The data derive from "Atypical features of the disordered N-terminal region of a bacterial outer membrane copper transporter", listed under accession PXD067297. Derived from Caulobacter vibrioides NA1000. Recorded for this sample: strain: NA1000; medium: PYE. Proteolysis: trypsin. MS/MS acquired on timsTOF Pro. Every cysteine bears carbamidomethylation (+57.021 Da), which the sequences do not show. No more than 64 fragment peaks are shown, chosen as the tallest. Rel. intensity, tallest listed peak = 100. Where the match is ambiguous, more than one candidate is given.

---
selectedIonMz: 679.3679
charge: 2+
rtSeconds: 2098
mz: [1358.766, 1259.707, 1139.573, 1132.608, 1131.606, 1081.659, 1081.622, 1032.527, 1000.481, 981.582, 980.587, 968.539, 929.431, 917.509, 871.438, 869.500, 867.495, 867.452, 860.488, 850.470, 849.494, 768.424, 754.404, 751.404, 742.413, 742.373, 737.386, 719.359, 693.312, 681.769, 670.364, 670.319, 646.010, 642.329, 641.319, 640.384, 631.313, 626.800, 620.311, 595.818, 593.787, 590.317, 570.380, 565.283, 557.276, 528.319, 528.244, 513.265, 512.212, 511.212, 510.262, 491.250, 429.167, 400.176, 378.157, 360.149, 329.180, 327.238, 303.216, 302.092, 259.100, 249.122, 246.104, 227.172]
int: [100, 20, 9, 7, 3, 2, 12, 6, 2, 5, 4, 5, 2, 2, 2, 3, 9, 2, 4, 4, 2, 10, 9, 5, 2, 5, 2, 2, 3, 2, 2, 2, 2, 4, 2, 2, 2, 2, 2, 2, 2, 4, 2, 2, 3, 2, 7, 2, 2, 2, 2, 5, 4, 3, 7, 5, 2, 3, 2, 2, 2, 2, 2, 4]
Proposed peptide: LLIQNGEVITGSN (99%)
Modified residues: none | Molecular formula: C58H100N16O21 | Taxon: Caulobacter vibrioides | Order not fixed by the main ion series: I3-G6, G11-N13
Matched peaks:
227.17  b2
259.10  y3-H2O
360.15  y4-H2O
378.16  y4
491.25  y5
590.32  y6
670.36  precursor-H2O^2+
719.36  y7
751.40  b7-NH3
768.42  b7
849.49  b8-H2O
850.47  b8-NH3
867.50  b8
980.59  b9
1000.48  y10-H2O
1081.62  b10